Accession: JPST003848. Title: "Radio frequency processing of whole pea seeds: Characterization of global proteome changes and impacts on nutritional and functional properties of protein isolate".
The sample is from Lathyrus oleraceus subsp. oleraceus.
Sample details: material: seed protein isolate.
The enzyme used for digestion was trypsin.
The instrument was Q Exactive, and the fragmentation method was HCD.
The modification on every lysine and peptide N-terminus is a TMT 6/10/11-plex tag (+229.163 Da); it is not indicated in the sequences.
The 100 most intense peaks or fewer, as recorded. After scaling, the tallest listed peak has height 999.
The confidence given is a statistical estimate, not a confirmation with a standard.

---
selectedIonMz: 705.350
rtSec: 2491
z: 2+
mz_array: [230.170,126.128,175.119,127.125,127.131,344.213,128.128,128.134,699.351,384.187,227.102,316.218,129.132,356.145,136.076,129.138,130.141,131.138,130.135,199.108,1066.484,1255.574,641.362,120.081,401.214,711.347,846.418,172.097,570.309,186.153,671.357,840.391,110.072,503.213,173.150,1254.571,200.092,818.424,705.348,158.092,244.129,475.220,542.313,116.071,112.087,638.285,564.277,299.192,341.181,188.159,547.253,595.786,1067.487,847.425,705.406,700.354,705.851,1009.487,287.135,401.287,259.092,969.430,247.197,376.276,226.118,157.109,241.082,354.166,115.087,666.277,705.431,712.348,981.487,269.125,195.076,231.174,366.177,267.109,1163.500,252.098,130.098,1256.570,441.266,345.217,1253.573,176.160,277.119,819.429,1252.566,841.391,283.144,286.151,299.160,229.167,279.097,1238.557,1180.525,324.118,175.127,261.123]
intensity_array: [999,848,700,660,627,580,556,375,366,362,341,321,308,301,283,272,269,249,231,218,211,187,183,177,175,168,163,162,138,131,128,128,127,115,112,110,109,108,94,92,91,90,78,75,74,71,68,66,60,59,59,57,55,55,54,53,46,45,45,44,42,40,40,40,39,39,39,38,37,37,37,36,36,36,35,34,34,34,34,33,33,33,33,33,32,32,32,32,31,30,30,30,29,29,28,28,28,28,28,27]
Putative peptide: NPEEFYPER
ID confidence: confident
Competing matches: none
Modifications: only the fixed ones; Intensity explained: 82%; Bond coverage: 7 of 8; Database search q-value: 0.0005; Measured neutral mass: 1408.685 Da; Residues whose order the peaks leave open: P7-E8
Peak assignments: imm(R-NH3) = 112.087 | imm(F) = 120.081 | reporter = 126.128 | reporter = 127.125 | reporter = 127.131 | reporter = 128.128 | reporter = 128.134 | reporter = 129.132 | reporter = 129.138 | reporter = 130.135 | reporter = 130.141 | reporter = 131.138 | imm(Y) = 136.076 | y1-H2O = 157.109 | y1-NH3 = 158.092 | y1 = 175.119 | int PE-CO = 199.108 | int PE = 227.102 | cleaved tag = 230.170 | cleaved tag+i = 231.174 | int EE-H2O = 241.082 | int EE = 259.092 | int YP = 261.123 | int EF = 277.119 | y2-H2O = 286.151 | y2-NH3 = 287.135 | a1 = 316.218 | b1 = 344.213 | b1+i = 345.217 | int PEE = 356.145 | y3-NH3 = 384.187 | y3 = 401.214 | b2 = 441.266 | int PEEF = 503.213 | a3 = 542.313 | y4-NH3 = 547.253 | y4 = 564.277 | b3 = 570.309 | int PEEFY = 666.277 | a4 = 671.357 | b4 = 699.351 | b4+i = 700.354 | precursor(2+) = 705.348 | precursor(2+)+i = 705.851 | y5 = 711.347 | y5+i = 712.348 | a5 = 818.424 | a5+i = 819.429 | y6 = 840.391 | y6+i = 841.391 | b5 = 846.418 | b5+i = 847.425 | y7 = 969.430 | a6 = 981.487 | b6 = 1009.487 | y8 = 1066.484 | y8+i = 1067.487